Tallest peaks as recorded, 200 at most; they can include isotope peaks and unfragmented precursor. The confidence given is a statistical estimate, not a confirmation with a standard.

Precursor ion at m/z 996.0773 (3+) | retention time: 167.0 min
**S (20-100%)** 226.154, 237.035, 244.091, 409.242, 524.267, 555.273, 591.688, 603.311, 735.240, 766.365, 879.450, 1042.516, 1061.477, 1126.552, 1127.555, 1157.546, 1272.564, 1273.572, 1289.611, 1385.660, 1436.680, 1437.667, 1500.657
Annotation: 409.242 [y3 +YVK], 524.267 [y4 +D], 766.365 [y6 +NQ], 879.450 [y7 +L], 1042.516 [y8 +Y], 1157.546 [y9 +D], 1272.564 [y10 +D], 1385.660 [y11 +I], 735.240 [b7], 237.035 [a2], 244.091 [int(QD)], 555.273 [int(PTLQD)], 1273.572 [y10 isotope]
Candidates:
1) DC(+45.99)EGGNLC(+45.99)YPTLQDIDDYLNQDYVK (90%)
Elemental formula: C126H188N30O46S4
Monoisotopic mass: 2985.2177 Da
Mass error: -2.5 ppm
Matched intensity: 56%
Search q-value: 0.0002
Protein match: Carboxypeptidase Y (PRC1, P00729)
Protein positions: 372-396
Taxon: Saccharomyces cerevisiae
Measured neutral mass: 2985.210 Da

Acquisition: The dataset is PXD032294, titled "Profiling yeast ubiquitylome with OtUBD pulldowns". Sample species: Saccharomyces cerevisiae. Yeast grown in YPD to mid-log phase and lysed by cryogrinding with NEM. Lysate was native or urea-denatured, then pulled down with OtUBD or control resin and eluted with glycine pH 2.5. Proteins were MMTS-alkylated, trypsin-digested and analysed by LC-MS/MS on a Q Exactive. Sample conditions: material: whole cell lysate, affinity pulldown eluate; medium: YPD; time: mid-exponential phase. Peptides were produced with trypsin as the protease. Measurements were performed with Q Exactive as the instrument.